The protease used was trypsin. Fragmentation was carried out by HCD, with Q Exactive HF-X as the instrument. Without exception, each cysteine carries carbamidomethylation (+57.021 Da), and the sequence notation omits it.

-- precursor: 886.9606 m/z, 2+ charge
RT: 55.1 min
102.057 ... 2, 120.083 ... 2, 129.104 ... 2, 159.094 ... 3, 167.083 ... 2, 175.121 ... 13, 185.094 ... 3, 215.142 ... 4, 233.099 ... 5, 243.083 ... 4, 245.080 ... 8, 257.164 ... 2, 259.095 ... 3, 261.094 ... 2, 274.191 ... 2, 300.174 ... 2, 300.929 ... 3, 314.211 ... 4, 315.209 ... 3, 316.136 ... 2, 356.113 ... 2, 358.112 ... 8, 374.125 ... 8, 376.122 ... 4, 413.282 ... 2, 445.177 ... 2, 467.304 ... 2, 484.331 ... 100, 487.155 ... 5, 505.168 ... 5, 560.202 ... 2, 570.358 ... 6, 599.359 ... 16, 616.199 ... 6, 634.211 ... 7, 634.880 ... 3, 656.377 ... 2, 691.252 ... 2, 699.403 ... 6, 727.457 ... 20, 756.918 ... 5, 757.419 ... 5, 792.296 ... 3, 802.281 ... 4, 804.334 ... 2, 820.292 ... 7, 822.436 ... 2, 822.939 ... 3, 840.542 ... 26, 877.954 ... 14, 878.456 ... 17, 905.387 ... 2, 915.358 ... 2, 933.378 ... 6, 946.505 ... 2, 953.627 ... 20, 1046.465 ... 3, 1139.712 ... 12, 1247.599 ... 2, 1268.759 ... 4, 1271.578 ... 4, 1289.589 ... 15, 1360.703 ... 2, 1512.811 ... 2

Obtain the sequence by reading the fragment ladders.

Precursor: m/z 886.9606; charge: 2+; neutral mass: 1771.907 Da.

Reading the y ions from the C-terminus, with water plus a proton (19.018) as the start:
y1 175.121: +156.103 = R
y2 274.191: +99.070 = V
y4 484.331: +210.140 = possibly L/I + P (order not shown)
y5 599.359: +115.028 = D
y6 727.457: +128.098 = K
y7 840.542: +113.085 = L/I
y8 953.627: +113.085 = L/I
y9 1139.712: +186.085 = W
y10 1268.759: +129.047 = E
MH+ - last y ion: 504.15 = unidentified residues

b series, N-terminal end first, starting from the mass of a proton (1.007):
b2 261.094: +260.087 = possibly E + M (order not shown)
b3 376.122: +115.028 = D
b4 505.168: +129.046 = E
b5 634.211: +129.043 = E
b6 820.292: +186.081 = W
b7 933.378: +113.086 = L/I
b8 1046.465: +113.087 = L/I
b10 1289.589: +243.124 = possibly D + K, or R + S (order not shown)

Together the steps give [260.087 Da]DEEWLLKD[210.140 Da]VR, with each open stretch written as its mass. L is written for L/I.

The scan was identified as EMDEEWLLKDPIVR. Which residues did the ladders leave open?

260.087: EM, 260.083 by calculation
210.140: PI, 210.137 by calculation
The peptide's calculated mass is 1771.881 Da.

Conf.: near certain, 99%
Fragment assignments: 175.121 is y1 | 274.191 is y2 | 484.331 is y4 | 599.359 is y5 | 727.457 is y6 | 840.542 is y7 | 953.627 is y8 | 1139.712 is y9 | 570.358 is y9++ | 1268.759 is y10 | 634.880 is y10++ | 699.403 is y11++ | 756.918 is y12++ | 822.436 is y13++ | 261.094 is b2 | 376.122 is b3 | 505.168 is b4 | 634.211 is b5 | 820.292 is b6 | 933.378 is b7 | 1046.465 is b8 | 1289.589 is b10 | 257.164 is y2-NH3 | 467.304 is y4-NH3 | 243.083 is b2-H2O | 358.112 is b3-H2O | 487.155 is b4-H2O | 616.199 is b5-H2O | 802.281 is b6-H2O | 1271.578 is b10-H2O | 102.057 is a1 | 233.099 is a2 | 792.296 is a6 | 905.387 is a7 | 877.954 is parent-H2O++ | 245.080 is internal DE | 259.095 is internal EE | 300.174 is internal WL | 316.136 is internal EW | 356.113 is internal DEE-H2O | 374.125 is internal DEE | 445.177 is internal EEW | 159.094 is imm(W) | 757.419 is y12++ iso1 | 822.939 is y13++ iso1 | 878.456 is parent-H2O++ iso1
Further peaks fit a co-eluting peptide: TLVVIDDASVNAEISAR, charge 2, m/z 886.99; its peaks: 215.142 is b2 | 314.211 is b3 | 413.282 is b4 | 946.505 is y9 | 1247.599 is y12